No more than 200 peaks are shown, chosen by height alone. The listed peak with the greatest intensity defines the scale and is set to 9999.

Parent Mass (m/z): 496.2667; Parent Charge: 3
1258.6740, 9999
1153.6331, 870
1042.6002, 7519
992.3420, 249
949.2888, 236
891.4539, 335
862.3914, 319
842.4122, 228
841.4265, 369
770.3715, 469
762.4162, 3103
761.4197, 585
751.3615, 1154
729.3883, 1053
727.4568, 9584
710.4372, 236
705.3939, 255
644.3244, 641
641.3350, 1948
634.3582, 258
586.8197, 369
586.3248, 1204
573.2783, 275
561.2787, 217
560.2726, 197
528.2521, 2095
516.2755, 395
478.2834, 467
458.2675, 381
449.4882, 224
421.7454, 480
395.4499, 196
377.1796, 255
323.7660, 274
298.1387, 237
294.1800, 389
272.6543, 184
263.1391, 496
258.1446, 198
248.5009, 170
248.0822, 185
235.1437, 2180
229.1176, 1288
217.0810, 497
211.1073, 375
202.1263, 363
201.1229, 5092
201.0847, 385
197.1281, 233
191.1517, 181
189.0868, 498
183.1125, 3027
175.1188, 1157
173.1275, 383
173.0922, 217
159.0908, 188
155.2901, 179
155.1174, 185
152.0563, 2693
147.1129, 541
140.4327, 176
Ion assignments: 1258.6740 = y11; 727.4568 = y6; 1042.6002 = y9; 201.1229 = a2; 229.1176 = b2; 586.3248 = y10++; 175.1188 = y1; 1153.6331 = y10-H2O; 189.0868 = internal SE-CO; 217.0810 = internal SE; 421.7454 = y7++; 478.2834 = y8++; 458.2675 = y4; 211.1073 = b2-H2O; 202.1263 = a2 isotope; 298.1387 = b3-H2O; 710.4372 = y6-NH3; 197.1281 = internal PV
Possible identities:
1. EVSESIDIRPVSR, 99%
PTMs: none
Formula: C62H107N19O23
Calculated monoisotopic mass: 1485.7787 Da
Precursor error: -0.3 ppm
Explained intensity: 59%
Cleavages seen: 8 of 12
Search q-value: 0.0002
Protein match: AF4/FMR2 C-terminal homology domain-containing protein (affl-2, Q95XW7)
Observed mass: 1485.778 Da
Order taken from the database: E1-V2, I8-R9, P10-S12

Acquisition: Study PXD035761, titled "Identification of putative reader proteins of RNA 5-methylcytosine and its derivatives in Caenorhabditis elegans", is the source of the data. This sample is of Caenorhabditis elegans origin. Sample conditions: material: whole worm lysate, RNA bait pulldown; time: gravid adult; medium: NGM plates with E. coli HB101. The digestion used trypsin. For these measurements the instrument was Q Exactive. The peak lists were processed by MaxQuant, which moves fragments of known charge to their 1+ m/z.